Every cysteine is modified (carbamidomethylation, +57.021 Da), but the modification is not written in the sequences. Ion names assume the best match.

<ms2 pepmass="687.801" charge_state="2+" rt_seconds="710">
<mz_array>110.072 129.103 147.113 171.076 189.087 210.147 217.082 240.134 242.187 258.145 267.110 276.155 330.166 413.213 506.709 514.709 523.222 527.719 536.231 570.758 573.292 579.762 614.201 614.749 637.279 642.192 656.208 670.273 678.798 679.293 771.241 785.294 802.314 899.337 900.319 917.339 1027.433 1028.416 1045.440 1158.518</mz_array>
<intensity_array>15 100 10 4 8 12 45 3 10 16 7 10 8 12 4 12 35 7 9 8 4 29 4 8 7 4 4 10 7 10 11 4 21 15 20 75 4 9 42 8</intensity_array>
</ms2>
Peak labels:
y1-H2O 129.103
y7 917.339
b2 217.082
y8 1045.440
y8 2+ 523.222
y9 2+ 579.762
y6 802.314
y7-NH3 900.319
y2-H2O 258.145
Imm-H 110.072
y7-H2O 899.337
y3 413.213
y8-NH3 2+ 514.709
internal-IK 242.187
y2 276.155
y1 147.113
precursor-NH3 2+ 679.293
y8-NH3 1028.416
a2 189.087
b10 2+ 614.749
y9-H2O 2+ 570.758
b3 330.166
y9 1158.518
precursor-H2O 2+ 678.798
y10 2+ 637.279
internal-HE 267.110
y8-H2O 1027.433
y6-NH3 785.294
b5 573.292
Candidates, best first:
1) TDIKDDCNHEK [high]
Formula: C54H87N17O23S
Calculated monoisotopic mass: 1373.5881 Da
Intensity explained: 89%
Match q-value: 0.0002
From protein: Peroxiredoxin (cotE, Q18BV5)
Location: 266-276

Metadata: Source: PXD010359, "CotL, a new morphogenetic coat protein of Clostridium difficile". The analysed material came from Clostridioides difficile 630. Experimental condition: strain: 630; material: spores; extract: total spore proteins, urea 8 M. Proteins were subjected to digestion with trypsin. Instrument = Q Exactive HF; fragmentation = HCD.